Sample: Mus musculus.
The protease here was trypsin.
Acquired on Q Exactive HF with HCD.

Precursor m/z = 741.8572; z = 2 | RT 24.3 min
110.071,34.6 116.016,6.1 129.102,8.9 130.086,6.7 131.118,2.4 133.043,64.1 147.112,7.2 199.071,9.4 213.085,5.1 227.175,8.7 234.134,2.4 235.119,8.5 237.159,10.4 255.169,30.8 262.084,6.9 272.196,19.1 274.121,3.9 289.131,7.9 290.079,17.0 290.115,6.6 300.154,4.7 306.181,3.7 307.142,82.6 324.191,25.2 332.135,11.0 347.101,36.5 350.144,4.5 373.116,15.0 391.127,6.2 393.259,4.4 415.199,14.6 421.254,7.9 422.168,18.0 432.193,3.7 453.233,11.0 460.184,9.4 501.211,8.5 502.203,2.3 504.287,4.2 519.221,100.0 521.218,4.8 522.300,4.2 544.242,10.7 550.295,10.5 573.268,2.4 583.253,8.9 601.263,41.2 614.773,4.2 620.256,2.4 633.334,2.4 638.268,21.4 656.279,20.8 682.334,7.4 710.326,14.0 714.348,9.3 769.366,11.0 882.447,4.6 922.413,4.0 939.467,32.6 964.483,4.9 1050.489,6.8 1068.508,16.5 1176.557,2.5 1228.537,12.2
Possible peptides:
* (+27.99)-LLC(+57.02)EGLLHPDC(+57.02)K, probability 90%
Mass error: -0.6 ppm
Share of listed intensity explained: 82%
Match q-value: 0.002
Species: Mus musculus
Observed mass: 1481.700 Da
Assignments:
ion	m/z
y4	519.221
y2	307.142
imm C(cam)	133.043
b5	601.263
internal C(+57.02)EG	347.101
imm H	110.071
y8	939.467
b2	255.169
y5-18	638.268
y5	656.279
y3	422.168
internal C(+57.02)E	290.079
y9	1068.508
internal PDC(+57.02)	373.116
b3	415.199
y10	1228.537
y6	769.366
b4	544.242
b2-18	237.159
internal LC(+57.02)EG	460.184
b6	714.348
b5-18	583.253
y1-18	129.102
a2	227.175
y4-18	501.211
internal HP	235.119
y2-18	289.131
internal GLLH	421.254
y1	147.112
internal C(+57.02)E-28	262.084
y9-18	1050.489
y1-17	130.086
y2-17	290.115
internal PD	213.085
b8	964.483
internal EGL	300.154
y7	882.447
internal HPD	350.144
y10^2	614.773
internal LC(+57.02)	274.121
b10	1176.557
a5	573.268